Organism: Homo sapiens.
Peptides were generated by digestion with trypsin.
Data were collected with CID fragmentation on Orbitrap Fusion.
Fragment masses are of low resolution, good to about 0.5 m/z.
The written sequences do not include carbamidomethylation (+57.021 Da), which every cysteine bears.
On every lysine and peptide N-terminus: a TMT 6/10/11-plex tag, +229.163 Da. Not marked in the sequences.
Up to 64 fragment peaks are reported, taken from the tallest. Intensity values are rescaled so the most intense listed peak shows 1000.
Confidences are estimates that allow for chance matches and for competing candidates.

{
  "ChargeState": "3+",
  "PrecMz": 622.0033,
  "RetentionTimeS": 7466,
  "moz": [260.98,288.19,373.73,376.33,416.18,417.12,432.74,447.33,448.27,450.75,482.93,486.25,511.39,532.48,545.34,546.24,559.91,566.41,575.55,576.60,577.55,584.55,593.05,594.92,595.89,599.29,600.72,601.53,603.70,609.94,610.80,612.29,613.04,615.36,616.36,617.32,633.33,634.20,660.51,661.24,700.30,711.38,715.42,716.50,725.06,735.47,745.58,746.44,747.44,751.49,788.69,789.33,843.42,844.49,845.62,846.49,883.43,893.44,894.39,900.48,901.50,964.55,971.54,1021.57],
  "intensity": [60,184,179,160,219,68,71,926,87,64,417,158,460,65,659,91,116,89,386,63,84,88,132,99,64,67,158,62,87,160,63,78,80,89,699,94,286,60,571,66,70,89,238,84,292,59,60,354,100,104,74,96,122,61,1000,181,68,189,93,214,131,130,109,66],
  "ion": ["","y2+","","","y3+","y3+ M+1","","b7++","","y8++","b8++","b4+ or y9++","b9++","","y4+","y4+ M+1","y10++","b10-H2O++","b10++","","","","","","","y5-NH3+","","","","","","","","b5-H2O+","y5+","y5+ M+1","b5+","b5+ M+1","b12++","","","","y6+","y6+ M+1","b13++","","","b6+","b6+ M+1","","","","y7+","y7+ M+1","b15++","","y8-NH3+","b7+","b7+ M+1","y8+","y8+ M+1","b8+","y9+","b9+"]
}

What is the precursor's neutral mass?
1862.988 Da, found by subtracting 1.00728 from the m/z and multiplying the difference by 3.

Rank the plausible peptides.
1) AGGAFLM[Oxidation]AGQVAEQLR | confident, 99%

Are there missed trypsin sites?
No site was missed.

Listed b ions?
b5, b6, b7, b8, b9, b10, b12, b13 and b15.